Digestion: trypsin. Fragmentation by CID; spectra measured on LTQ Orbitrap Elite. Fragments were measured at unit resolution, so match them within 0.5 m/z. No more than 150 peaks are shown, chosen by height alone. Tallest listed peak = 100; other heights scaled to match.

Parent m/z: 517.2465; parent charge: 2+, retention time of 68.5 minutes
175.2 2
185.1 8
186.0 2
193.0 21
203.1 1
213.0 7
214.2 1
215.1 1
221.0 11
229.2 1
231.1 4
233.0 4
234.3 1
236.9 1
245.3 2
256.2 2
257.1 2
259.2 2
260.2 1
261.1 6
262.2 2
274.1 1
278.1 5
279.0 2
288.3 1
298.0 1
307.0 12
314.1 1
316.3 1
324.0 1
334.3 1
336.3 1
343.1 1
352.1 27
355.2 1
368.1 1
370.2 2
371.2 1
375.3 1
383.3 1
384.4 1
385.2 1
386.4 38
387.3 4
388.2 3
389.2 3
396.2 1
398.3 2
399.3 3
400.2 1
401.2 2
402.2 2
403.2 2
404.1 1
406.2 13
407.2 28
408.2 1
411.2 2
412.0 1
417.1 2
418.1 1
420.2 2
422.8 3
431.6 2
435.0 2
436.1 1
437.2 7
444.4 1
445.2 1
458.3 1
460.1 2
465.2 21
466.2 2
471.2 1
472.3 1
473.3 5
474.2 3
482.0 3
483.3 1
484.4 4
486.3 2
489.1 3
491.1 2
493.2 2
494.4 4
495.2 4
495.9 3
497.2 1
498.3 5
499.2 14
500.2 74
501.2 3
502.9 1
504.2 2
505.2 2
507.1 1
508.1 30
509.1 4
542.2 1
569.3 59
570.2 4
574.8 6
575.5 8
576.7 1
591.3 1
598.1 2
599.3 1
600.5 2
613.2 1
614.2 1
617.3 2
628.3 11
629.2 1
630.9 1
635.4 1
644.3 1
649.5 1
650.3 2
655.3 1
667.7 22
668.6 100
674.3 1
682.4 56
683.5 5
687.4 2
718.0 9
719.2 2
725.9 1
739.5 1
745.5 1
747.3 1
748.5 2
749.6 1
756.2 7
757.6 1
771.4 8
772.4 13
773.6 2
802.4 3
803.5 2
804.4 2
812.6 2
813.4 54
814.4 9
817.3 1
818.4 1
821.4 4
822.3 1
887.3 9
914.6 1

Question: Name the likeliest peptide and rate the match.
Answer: GYMLYQMK
Est. probability: 0.99
Alternative assignments: nothing close

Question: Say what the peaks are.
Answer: [(278.1, "y2"), (406.2, "y3"), (569.3, "y4"), (682.4, "y5"), (813.4, "y6"), (407.2, "y6^2+"), (221.0, "b2"), (352.1, "b3"), (465.2, "b4"), (628.3, "b5"), (756.2, "b6"), (887.3, "b7"), (261.1, "y2-NH3"), (389.2, "y3-NH3"), (193.0, "a2"), (437.2, "a4"), (508.1, "precursor-H2O^2+"), (466.2, "b4 13C"), (570.2, "y4 13C"), (629.2, "b5 13C"), (683.5, "y5 13C"), (814.4, "y6 13C")]

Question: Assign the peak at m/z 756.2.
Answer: The signal at m/z 756.2 corresponds to b6, namely the first 6 residues (GYMLYQ), charge 1+.

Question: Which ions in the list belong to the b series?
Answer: b2, b3, b4, b5, b6 and b7.

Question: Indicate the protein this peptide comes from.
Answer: Putative acetyltransferase (HNR31_001058, A0A7V9Z5E4), residues 208 to 215.

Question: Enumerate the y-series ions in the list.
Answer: y2, y3, y4, y5 and y6.